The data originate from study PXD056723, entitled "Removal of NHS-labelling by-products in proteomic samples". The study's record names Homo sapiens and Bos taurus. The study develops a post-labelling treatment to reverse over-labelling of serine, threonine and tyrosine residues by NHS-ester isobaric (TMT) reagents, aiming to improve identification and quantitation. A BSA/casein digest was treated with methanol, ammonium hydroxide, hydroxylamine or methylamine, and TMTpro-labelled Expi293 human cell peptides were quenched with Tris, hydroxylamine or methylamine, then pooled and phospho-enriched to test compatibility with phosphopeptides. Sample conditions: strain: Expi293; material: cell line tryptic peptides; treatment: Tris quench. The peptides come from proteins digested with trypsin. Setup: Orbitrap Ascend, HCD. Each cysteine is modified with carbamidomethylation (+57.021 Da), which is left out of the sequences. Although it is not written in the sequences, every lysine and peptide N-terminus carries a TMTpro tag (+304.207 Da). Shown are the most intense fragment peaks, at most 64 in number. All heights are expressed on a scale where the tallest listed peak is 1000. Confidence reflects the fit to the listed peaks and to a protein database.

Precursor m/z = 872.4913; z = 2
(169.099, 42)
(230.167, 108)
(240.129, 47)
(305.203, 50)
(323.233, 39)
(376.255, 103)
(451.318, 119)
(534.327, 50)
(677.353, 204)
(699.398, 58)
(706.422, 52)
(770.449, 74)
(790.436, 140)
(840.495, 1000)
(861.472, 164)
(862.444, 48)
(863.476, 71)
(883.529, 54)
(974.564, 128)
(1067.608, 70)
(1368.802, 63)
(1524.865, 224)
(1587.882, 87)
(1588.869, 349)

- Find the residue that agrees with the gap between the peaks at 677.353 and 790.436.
  Gap: 113.083 | Match: leucine or isoleucine (L/I) | Residue mass: 113.084

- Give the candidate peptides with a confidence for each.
  AWDIAIATM[Oxidation]K (confident)

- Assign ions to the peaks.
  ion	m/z
y1	451.32
y3	699.40
y4	770.45
y5	883.53
y7++	534.33
b1	376.26
b3	677.35
b4	790.44
b5	861.47
b6	974.56
prec-CH4SO++	840.50

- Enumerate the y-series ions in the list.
  y1, y3, y4, y5 and y7.